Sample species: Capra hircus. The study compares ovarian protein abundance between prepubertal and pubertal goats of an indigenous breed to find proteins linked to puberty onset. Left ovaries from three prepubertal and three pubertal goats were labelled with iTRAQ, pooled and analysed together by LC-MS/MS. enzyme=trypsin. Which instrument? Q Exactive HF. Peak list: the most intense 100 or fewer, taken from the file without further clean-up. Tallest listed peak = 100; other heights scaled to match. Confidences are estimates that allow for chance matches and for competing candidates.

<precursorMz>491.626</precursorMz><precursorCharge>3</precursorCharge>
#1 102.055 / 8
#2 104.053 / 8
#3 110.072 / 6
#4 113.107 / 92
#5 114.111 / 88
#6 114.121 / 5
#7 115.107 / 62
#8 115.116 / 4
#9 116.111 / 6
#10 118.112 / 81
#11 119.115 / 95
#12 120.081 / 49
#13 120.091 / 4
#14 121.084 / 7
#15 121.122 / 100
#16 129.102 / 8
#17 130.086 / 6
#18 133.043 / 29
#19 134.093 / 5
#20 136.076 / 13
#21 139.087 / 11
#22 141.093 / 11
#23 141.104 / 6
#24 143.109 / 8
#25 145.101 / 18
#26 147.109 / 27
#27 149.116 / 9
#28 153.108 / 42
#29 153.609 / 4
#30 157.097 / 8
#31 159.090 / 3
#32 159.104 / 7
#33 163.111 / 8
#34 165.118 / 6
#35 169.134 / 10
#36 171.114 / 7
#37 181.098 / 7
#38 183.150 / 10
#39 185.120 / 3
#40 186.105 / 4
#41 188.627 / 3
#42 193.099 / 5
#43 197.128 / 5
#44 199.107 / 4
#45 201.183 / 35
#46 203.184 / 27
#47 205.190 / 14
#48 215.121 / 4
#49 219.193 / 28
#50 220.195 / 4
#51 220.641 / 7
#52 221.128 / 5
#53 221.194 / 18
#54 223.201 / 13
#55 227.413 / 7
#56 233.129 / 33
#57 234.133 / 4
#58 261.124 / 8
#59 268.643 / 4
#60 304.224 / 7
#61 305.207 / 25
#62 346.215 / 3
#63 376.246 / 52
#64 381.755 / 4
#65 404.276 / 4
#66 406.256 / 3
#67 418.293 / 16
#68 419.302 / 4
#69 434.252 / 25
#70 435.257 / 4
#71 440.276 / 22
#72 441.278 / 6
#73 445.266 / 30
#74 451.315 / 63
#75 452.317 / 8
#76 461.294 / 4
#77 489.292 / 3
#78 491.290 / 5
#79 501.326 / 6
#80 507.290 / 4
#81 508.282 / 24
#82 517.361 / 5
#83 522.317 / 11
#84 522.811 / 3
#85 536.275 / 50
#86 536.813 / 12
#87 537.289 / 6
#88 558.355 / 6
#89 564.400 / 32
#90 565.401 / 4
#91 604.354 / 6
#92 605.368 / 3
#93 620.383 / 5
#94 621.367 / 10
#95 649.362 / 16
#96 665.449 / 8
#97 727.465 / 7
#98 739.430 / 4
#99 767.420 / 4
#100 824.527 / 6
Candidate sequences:
  [iTRAQ8plex]-AC[Carbamidomethyl]IPYLK[iTRAQ8plex] (prob. 80%)
  [iTRAQ8plex]-AC[Carbamidomethyl]LPYIK[iTRAQ8plex] (prob. 20%)
The I/L forms fit the peaks equally well.
Matched peaks for the leading candidate:
113.107	reporter ion
114.111	reporter ion
114.121	reporter ion
115.107	reporter ion
115.116	reporter ion
116.111	reporter ion
118.112	reporter ion
119.115	reporter ion
121.122	reporter ion
133.043	immonium C(cam)
136.076	immonium Y
376.246	b1
451.315	y1
452.317	y1+i
508.282	a2
536.275	b2
564.400	y2
565.401	y2+i
621.367	a3
649.362	b3
727.465	y3
824.527	y4